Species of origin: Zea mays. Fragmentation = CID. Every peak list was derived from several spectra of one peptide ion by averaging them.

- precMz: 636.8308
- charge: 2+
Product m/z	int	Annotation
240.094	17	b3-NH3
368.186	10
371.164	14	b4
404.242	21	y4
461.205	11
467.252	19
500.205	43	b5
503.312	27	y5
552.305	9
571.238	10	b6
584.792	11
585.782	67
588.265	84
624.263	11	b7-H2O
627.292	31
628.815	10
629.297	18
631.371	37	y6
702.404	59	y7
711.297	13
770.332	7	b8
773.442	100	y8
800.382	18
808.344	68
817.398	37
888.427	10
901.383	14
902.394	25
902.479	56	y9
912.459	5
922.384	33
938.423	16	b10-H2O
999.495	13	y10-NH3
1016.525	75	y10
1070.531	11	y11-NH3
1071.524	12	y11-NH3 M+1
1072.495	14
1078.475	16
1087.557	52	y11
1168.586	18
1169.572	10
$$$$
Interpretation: NAANEAAQVSIGK
Match probability: 0.99
PTMs: none | Elemental formula: C52H89N17O20 | Monoisotopic mass: 1271.6470 Da | Explained intensity: 51% | Backbone bonds with an ion: 8 of 12 | Protein: Eukaryotic translation initiation factor 4E-1 (eIF4E1, O81481) | Protein positions: 173-185